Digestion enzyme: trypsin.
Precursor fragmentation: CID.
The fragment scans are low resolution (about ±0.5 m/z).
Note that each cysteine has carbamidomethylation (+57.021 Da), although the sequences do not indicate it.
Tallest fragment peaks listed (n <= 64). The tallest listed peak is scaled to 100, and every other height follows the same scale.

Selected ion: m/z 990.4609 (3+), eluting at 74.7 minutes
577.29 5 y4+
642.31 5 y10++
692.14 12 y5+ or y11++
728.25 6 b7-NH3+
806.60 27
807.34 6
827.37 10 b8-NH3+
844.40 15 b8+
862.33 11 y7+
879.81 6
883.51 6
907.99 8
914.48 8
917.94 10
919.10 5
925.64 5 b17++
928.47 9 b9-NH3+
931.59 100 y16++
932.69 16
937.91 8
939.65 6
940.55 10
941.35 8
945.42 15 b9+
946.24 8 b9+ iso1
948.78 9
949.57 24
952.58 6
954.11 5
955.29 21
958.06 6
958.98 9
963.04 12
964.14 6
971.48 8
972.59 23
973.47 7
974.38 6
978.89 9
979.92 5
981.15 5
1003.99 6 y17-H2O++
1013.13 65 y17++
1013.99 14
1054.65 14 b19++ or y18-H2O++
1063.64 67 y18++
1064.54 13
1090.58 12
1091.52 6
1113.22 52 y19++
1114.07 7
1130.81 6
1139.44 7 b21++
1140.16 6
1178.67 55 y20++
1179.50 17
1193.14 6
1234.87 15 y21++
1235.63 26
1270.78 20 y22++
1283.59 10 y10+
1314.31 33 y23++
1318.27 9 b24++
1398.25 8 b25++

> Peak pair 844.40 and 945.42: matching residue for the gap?
The match is threonine (T): gap 101.02, residue mass 101.05.

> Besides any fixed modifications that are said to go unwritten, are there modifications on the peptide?
Modifications to report: none.

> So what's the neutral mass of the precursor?
Multiplying (m/z − 1.00728) by 3 gives a neutral mass of 2968.361 Da.

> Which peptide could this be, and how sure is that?
DNLSALMVTYPSTHGVYEEGIDEICR
Estimated confidence: very strong